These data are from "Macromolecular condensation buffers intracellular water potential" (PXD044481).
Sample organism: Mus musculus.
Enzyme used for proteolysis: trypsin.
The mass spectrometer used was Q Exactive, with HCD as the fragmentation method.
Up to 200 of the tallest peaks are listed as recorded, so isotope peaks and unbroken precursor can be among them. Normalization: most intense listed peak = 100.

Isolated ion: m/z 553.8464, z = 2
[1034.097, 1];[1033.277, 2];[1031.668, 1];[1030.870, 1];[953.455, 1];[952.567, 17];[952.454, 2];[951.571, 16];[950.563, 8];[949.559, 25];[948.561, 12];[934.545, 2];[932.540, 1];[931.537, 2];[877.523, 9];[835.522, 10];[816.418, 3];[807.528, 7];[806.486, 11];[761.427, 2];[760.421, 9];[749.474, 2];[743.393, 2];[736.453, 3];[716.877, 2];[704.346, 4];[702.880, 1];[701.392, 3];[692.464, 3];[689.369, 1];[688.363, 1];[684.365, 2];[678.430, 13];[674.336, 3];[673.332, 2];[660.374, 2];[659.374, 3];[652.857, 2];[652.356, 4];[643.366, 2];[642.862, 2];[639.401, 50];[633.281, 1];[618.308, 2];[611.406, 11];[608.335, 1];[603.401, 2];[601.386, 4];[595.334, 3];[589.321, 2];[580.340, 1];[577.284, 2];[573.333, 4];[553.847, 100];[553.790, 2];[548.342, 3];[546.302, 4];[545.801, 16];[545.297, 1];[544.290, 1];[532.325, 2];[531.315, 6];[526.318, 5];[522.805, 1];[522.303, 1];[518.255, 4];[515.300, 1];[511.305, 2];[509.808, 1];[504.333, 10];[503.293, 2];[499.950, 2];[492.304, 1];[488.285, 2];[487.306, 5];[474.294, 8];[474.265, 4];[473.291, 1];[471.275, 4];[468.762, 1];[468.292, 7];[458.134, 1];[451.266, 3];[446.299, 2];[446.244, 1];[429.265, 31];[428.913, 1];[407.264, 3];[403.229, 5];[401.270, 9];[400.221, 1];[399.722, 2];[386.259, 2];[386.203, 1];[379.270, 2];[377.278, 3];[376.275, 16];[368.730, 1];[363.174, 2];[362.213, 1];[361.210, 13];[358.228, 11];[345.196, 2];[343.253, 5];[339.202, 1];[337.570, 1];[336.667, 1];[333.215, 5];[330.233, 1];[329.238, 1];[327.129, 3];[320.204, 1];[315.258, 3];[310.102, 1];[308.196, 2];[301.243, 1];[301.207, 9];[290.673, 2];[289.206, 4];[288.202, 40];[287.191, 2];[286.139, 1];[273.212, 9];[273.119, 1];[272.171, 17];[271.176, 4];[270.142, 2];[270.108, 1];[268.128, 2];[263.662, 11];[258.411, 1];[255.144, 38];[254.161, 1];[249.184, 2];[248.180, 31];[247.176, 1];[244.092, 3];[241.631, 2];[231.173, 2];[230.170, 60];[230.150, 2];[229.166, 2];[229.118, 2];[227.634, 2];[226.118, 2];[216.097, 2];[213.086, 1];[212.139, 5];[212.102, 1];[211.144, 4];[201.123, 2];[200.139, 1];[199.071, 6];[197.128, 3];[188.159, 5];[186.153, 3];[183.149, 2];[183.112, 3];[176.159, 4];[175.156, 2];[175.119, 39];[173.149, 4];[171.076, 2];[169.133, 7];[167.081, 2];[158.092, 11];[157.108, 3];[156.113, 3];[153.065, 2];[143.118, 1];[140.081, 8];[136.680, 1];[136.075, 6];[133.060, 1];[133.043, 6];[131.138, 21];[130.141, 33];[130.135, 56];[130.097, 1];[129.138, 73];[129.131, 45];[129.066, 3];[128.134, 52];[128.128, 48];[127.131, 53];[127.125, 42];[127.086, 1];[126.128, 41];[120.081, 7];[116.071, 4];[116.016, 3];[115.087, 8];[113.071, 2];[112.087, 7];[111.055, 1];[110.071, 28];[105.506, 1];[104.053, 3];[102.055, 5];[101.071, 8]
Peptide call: [+229.1629]-AGAPLPVPR, 99%
PTMs: a TMT 6/10/11-plex tag on the N-terminus
Monoisotopic mass: 1105.6811 Da
Explained intensity: 60%
Cleavages seen: 8 of 8
Neutral mass: 1105.678 Da
Stretches of unproven order: none
Matched peaks: 175.119 is y1; 272.171 is y2; 468.292 is y4; 678.430 is y6; 806.486 is y8; 301.207 is b1; 358.228 is b2; 429.265 is b3; 526.318 is b4; 639.401 is b5; 736.453 is b6; 835.522 is b7; 157.108 is y1-H2O; 158.092 is y1-NH3; 254.161 is y2-H2O; 255.144 is y2-NH3; 451.266 is y4-NH3; 273.212 is a1; 330.233 is a2; 401.270 is a3; 611.406 is a5; 807.528 is a7; 553.847 is p²⁺; 226.118 is int GAP; 308.196 is int PLP; 339.202 is int GAPL; 407.264 is int PLPV; 112.087 is imm R-NH3; 230.170 is intact tag; 126.128 is reporter; 127.125 is reporter; 127.131 is reporter; 128.128 is reporter; 128.134 is reporter; 129.131 is reporter; 129.138 is reporter; 130.135 is reporter; 130.141 is reporter; 131.138 is reporter; 231.173 is intact tag 13C